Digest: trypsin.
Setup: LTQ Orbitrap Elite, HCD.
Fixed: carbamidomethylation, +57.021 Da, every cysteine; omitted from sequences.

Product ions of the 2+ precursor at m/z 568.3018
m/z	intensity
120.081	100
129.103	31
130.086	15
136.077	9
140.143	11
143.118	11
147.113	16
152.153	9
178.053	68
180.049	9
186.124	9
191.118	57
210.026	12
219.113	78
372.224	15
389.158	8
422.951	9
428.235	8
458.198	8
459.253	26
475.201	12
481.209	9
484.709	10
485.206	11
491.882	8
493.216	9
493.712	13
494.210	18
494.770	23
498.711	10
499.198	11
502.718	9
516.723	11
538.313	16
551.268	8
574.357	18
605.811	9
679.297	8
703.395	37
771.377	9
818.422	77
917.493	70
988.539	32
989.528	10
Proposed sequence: FAVDQ(deam)GKLEK
Match confidence: 99%
Other candidates: none
Calculated mass: 1134.5921 Da; Error: -2.7 ppm; Explained intensity: 61%; Bond coverage: 6 of 9; Stretches of unproven order: G6-E9
Assigned peaks:
147.113 y1
574.357 y5
703.395 y6
818.422 y7
917.493 y8
459.253 y8^2
988.539 y9
494.770 y9^2
219.113 b2
129.103 y1-18
130.086 y1-17
191.118 a2
186.124 GK internal
120.081 immonium F